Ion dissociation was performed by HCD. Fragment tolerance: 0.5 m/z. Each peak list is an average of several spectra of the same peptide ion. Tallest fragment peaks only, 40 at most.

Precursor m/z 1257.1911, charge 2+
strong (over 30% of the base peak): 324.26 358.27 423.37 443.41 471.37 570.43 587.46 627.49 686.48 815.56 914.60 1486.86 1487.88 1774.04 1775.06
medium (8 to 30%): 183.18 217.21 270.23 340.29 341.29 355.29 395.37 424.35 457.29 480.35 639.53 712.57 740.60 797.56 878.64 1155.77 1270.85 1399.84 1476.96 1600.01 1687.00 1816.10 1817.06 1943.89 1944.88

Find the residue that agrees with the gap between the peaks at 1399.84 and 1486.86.
The observed gap, 87.02, agrees with the residue mass of serine (S), 87.03.

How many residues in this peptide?
Number of residues: 23.

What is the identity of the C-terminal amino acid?
Lysine (K).

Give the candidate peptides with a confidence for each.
{"FPILVGLSSLSEDQLVEVLTEPK": "almost certain, 99%"}

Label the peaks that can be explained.
217.21 (a_2) | 340.29 (b_3-18) | 355.29 (y_3-18) | 358.27 (b_3) | 443.41 (a_4) | 457.29 (y_4-17) | 471.37 (b_4) | 570.43 (b_5) | 587.46 (y_5) | 627.49 (b_6) | 686.48 (y_6) | 712.57 (a_7) | 740.60 (b_7) | 797.56 (y_7-18) | 815.56 (y_7) | 878.64 (y_16-18^2) | 914.60 (y_8 or b_9) | 1155.77 (y_10) | 1270.85 (y_11) | 1399.84 (y_12) | 1486.86 (y_13) | 1487.88 (y_13+i) | 1600.01 (y_14 or b_15) | 1687.00 (y_15) | 1774.04 (y_16) | 1775.06 (y_16+i)

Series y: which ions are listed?
y5, y6, y7, y10, y11, y12, y13, y15 and y16.